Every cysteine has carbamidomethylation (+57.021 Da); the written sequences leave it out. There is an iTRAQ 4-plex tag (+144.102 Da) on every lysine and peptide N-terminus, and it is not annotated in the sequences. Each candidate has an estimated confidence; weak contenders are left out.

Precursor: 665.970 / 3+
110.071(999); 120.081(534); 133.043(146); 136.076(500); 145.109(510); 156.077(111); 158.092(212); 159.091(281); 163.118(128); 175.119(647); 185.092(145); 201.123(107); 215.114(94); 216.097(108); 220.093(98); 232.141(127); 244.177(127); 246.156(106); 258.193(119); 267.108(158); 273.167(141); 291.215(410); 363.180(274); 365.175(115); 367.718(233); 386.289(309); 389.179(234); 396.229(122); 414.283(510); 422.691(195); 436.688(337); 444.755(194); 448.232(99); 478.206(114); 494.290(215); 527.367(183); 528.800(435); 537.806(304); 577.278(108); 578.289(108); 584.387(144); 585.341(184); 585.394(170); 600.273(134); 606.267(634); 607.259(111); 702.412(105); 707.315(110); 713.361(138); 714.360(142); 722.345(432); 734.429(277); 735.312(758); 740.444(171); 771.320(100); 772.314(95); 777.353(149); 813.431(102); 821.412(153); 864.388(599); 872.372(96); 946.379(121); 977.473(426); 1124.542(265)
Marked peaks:
y1 +R: 175.119
y3 +CL: 448.232
y4 +E: 577.278
y6 +AE: 777.353
y6(2+): 389.179
y7 +S: 864.388
y8 +I: 977.473
y9 +F: 1124.542
b1 +T: 246.156
b4 +NMD: 606.267
b5 +E: 735.312
b6 +H: 872.372
b6(2+): 436.688
y1-NH3: 158.092
a5: 707.315
Imm-H: 110.071
Imm-F: 120.081
Imm-C(cam): 133.043
intact tag: 145.109
Shortlist:
#1 TNMDEHFISAEECLR, probability 99%
Calculated monoisotopic mass: 1994.8948 Da
Backbone bonds with an ion: 10 of 14
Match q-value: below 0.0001
From protein: EF-hand calcium-binding domain-containing protein 6 (Efcab6, Q6P1E8)
Position in protein: 741-755
Measured neutral mass: 1994.888 Da
Order not shown by the fragments: N2-D4, A10-E11, C13-L14

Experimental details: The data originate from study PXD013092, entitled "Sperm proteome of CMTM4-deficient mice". Sample from Mus musculus. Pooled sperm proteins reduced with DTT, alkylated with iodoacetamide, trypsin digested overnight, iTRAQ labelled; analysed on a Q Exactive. Recorded for this sample: material: sperm; itraq mix: Cmtm4 knockout and wild type. Peptides were generated by digestion with trypsin. The instrument used was Q Exactive.